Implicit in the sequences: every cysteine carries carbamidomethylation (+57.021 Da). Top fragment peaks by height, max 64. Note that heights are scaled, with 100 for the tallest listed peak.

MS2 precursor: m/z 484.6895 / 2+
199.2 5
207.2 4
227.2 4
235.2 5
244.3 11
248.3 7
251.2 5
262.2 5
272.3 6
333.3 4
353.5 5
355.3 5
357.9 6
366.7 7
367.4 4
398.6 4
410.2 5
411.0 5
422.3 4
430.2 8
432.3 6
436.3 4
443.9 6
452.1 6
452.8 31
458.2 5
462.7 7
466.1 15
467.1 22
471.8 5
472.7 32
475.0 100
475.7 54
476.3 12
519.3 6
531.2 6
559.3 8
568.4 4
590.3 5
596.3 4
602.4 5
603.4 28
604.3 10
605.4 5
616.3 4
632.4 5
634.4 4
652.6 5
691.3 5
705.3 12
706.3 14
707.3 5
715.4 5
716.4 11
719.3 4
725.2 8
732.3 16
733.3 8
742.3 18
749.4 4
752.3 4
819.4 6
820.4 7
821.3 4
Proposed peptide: M[Oxidation]DM[Oxidation]GEEPK (near certain)
Formula: C37H61N9O17S2
Mass error: +1.8 ppm
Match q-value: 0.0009
Observed mass: 967.364 Da
Stretches of unproven order: M1-D2, P7-K8
Fragment annotation:
244.3,y2
410.2,b3
467.1,b4
475.7,prec-H2O(2+)
559.3,y5
596.3,b5
706.3,y6
725.2,b6

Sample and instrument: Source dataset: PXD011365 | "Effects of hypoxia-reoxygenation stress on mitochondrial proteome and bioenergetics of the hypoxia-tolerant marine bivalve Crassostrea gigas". Sample organism: Magallana gigas. The sample: material: gill mitochondria; extract: phosphoprotein-enriched mitochondrial proteins. Proteins were proteolysed with trypsin. Low-resolution MS/MS; allow 0.5 m/z on fragment masses.